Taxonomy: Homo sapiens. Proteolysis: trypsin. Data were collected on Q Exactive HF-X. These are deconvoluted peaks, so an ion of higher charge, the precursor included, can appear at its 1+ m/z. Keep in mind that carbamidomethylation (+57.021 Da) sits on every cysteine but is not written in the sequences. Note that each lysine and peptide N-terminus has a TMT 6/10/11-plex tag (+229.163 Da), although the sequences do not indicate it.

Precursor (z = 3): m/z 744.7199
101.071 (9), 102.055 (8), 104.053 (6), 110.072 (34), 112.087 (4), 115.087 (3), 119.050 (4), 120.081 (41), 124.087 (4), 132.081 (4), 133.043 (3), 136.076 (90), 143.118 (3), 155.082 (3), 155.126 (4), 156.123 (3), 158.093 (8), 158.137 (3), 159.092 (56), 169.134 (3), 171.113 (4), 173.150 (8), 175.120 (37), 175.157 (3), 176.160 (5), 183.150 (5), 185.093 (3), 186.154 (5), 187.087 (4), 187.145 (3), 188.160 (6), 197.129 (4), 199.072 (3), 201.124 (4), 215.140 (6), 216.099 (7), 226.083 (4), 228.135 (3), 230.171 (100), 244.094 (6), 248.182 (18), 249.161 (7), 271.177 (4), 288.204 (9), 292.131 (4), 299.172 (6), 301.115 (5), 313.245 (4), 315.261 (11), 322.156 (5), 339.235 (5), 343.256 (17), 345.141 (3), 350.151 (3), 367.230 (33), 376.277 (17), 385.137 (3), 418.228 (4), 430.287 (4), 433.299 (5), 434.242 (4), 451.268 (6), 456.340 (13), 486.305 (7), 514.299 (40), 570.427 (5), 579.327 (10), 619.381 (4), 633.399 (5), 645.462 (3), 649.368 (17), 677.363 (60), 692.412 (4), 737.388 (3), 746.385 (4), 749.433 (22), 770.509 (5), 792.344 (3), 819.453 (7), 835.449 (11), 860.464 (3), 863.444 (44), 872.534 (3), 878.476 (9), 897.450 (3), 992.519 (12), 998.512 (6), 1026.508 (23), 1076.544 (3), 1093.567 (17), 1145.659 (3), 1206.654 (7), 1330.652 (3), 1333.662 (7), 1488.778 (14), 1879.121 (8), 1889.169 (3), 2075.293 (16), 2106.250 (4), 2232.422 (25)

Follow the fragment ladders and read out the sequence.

The 3+ precursor at m/z 744.7199 corresponds to a neutral mass of 2231.138 Da.

y series, C-terminal end first, starting from the mass of water plus a proton (19.018):
y1 175.120: +156.102 = R
y2 288.204: +113.084 = L/I
y3 451.268: +163.064 = Y
y4 579.327: +128.059 = Q
y5 692.412: +113.085 = L/I
y6 749.433: +57.021 = G
y7 878.476: +129.043 = E
y8 992.519: +114.043 = N
y9 1093.567: +101.048 = T
y10 1206.654: +113.087 = L/I
Subtracting the last y ion from MH+: 1025.49 = a gap that this step does not resolve

b series from the N-terminal end, starting value H+ (1.007):
b1 367.230: +366.223 = H with the terminal +229.16
b2 514.299: +147.069 = F
b3 677.363: +163.064 = Y
b4 863.444: +186.081 = W
b5 1026.508: +163.064 = Y

The matched sequence, HFYWYLTNEGIQYLR, has a theoretical mass of 2231.137 Da. Telling L from I takes more than these masses.

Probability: 99%
Peak identities:
Imm-Q 101.071
Imm-E 102.055
Imm-H 110.072
Imm-R-NH3 112.087
Imm-F 120.081
Imm-Y 136.076
internal GI-CO 143.118
y1-NH3 158.093
Imm-W 159.092
internal GI 171.113
y1 175.120
internal LT-CO 187.145
internal LT-H2O 197.129
internal LT 215.140
internal TN 216.099
internal NE-H2O 226.083
whole tag 230.171
internal NE 244.094
y2-NH3 271.177
y2 288.204
internal QY 292.131
internal GIQ 299.172
internal NEG 301.115
internal YW-CO 322.156
a1 339.235
internal TNE 345.141
internal YW 350.151
b1 367.230
y3-NH3 434.242
y3 451.268
a2 486.305
b2 514.299
y4 579.327
a3 649.368
b3 677.363
y5 692.412
y6 749.433
a4 835.449
y7-H2O 860.464
b4 863.444
y7 878.476
y8 992.519
a5 998.512
b5 1026.508
y9-NH3 1076.544
y9 1093.567
y10 1206.654